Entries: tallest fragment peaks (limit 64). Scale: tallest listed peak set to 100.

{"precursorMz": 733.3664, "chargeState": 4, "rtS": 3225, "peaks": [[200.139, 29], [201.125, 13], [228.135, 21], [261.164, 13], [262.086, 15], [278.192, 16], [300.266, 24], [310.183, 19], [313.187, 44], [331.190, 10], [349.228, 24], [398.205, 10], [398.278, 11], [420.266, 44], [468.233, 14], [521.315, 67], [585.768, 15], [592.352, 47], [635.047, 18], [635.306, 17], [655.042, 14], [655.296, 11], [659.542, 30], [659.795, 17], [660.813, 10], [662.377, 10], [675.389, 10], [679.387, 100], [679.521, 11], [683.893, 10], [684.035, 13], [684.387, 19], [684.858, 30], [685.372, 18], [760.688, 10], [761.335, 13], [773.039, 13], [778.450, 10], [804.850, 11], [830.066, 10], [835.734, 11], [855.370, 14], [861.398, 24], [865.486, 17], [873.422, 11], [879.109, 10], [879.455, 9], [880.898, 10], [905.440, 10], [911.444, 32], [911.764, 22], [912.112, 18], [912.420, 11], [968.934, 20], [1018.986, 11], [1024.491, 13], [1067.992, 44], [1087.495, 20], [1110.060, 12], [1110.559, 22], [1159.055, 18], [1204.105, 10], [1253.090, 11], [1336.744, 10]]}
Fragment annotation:
200.139  int. NI-CO
228.135  int. NI
261.164  y5²⁺
278.192  y2
313.187  b3
331.190  y7-H2O²⁺
349.228  y3
420.266  y4
521.315  y5
592.352  y6
679.387  y7
773.039  y23³⁺
778.450  y8
835.734  y25³⁺
861.398  b26³⁺
865.486  y9
873.422  y26³⁺
911.444  y27³⁺
1024.491  b20-H2O²⁺
1067.992  b21-H2O²⁺
1110.060  y23-H3PO4²⁺
1110.559  y23-H3PO4²⁺ 13C
1159.055  y23²⁺
1204.105  y25-H3PO4²⁺
1253.090  y25²⁺
Top hit: VVNITSPGHDASSR(+6)S(ph)PTTTASVSATAAPR(+6)
P(correct): 0.40
Competing matches: VVNITSPGHDASSR(+6)SPTTT(ph)ASVSATAAPR(+6) 0.10; VVNITSPGHDAS(ph)SR(+6)SPTTTASVSATAAPR(+6) 0.10; VVNITSPGHDASS(ph)R(+6)SPTTTASVSATAAPR(+6) 0.10

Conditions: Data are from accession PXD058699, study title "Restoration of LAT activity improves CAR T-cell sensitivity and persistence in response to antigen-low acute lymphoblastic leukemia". The origin of the sample is Homo sapiens. Sample details: strain: Jurkat (CD22BBz CAR clone) co-incubated with NALM6; material: cells; time: 15 min co-incubation; extract: phosphopeptides (TiO2 and Fe-NTA enrichment); fraction: high pH fraction 5. The peptides come from proteins digested with trypsin. Mass spectrometer Q Exactive HF-X, fragmentation HCD.